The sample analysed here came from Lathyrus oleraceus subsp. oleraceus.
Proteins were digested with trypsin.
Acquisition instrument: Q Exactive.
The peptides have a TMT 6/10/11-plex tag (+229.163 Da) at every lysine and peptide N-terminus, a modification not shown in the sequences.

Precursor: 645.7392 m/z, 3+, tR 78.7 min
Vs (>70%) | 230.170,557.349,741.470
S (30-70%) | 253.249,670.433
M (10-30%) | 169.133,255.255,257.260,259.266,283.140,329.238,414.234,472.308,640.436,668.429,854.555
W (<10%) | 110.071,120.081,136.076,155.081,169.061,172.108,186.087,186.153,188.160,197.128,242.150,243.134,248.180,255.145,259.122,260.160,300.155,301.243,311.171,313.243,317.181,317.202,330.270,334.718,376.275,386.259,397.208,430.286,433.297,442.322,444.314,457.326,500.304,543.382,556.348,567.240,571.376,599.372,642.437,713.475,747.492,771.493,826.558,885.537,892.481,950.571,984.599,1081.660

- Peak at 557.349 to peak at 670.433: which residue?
  The gap comes to 113.084. The residue that fits is leucine or isoleucine (L/I), residue mass 113.084.

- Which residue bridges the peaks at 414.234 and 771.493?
  The residue matching the gap of 357.259 is lysine (K) with a TMT 6/10/11-plex tag, residue mass 357.258.

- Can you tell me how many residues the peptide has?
  Length: 14 residues.

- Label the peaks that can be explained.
  155.081 internal PG
169.133 internal PV-CO
186.087 internal GQ
197.128 internal PV
230.170 intact tag
242.150 y2-H2O
243.134 y2-NH3
260.160 y2
283.140 internal PGQ
300.155 y3-NH3
301.243 a1
311.171 internal PVN
317.181 y3
329.238 b1
397.208 y4-NH3
414.234 y4
442.322 b2
444.314 internal NK-CO
472.308 internal NK
557.349 b3
571.376 internal VNK
642.437 a4
668.429 internal PVNK
670.433 b4
713.475 a5
741.470 b5
771.493 y5
826.558 a6
854.555 b6
885.537 y6
984.599 y7
1081.660 y8

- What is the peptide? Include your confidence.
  {"VLDLAIPVNKPGQL": "almost certain"}

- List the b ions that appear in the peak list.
  b1, b2, b3, b4, b5 and b6.

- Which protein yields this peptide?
  Provicilin (P02854, Pisum sativum), residues 133 to 146 (shared; other genes: 6).

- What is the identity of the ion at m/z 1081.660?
  Peak at m/z 1081.660, assigned y8: the last 8 residues (PVNKPGQL), charge 1+.